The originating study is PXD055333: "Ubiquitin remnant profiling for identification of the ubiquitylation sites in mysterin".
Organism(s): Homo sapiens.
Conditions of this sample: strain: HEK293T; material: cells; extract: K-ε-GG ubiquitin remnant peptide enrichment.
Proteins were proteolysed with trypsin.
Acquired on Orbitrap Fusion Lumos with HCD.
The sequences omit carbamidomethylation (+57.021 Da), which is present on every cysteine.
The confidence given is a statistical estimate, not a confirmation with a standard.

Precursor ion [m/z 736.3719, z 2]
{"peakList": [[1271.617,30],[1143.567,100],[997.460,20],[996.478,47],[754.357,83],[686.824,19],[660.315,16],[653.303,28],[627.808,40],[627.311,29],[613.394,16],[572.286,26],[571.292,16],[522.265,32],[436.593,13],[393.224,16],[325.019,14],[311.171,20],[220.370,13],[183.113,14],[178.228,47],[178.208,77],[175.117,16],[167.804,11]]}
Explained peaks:
y8: 1143.567
y6: 754.357
y7: 996.478
y9-NH3²⁺: 627.808
y4: 522.265
y9: 1271.617
y9-H2O²⁺: 627.311
y5: 653.303
y8²⁺: 572.286
b3-H2O: 311.171
y10²⁺: 686.824
y1: 175.117
y3: 393.224
b2-H2O: 183.113
Call: VTQFK(gg)TMEFAR (prob. 99%)
Elemental formula: C65H102N18O19S
Error: +0.2 ppm
Measured neutral mass: 1470.729 Da